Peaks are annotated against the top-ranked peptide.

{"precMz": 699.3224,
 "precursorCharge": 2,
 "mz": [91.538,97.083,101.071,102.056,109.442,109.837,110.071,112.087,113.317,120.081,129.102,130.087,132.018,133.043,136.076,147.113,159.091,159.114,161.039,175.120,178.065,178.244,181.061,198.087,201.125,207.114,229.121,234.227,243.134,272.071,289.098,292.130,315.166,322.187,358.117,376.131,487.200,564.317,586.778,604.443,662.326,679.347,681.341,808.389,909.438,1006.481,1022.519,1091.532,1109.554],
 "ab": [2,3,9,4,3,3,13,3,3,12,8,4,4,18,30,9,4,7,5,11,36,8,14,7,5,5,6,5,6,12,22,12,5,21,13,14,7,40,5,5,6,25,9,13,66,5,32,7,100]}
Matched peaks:
* 175.120 = y1
* 322.187 = y2
* 564.317 = y4
* 679.347 = y5
* 808.389 = y6
* 909.438 = y7
* 1022.519 = y8
* 1109.554 = y9
* 289.098 = b2
* 376.131 = b3
* 1091.532 = y9-H2O
* 272.071 = b2-NH3
* 358.117 = b3-H2O
* 133.043 = a1
* 201.125 = int SL
* 229.121 = int DL
* 243.134 = int LE
* 101.071 = Q immonium
* 102.056 = E immonium
* 112.087 = R-NH3 immonium
* 120.081 = F immonium
Suggested sequence: C[Carbamidomethyl]QSLTEDLEFR
Match probability: 0.99
Runners-up: none
Theoretical neutral mass: 1396.6293 Da | Mass error: +0.7 ppm | Matched intensity: 66% | Protein match: Lamin-B1 (LMNB1, P20700) | Position in protein: 198-208 | Species: Homo sapiens

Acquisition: The sample is from Homo sapiens. Proteins were cut into peptides with trypsin. Instrument = Orbitrap Fusion Lumos. These are deconvoluted peaks, so an ion of higher charge, the precursor included, can appear at its 1+ m/z.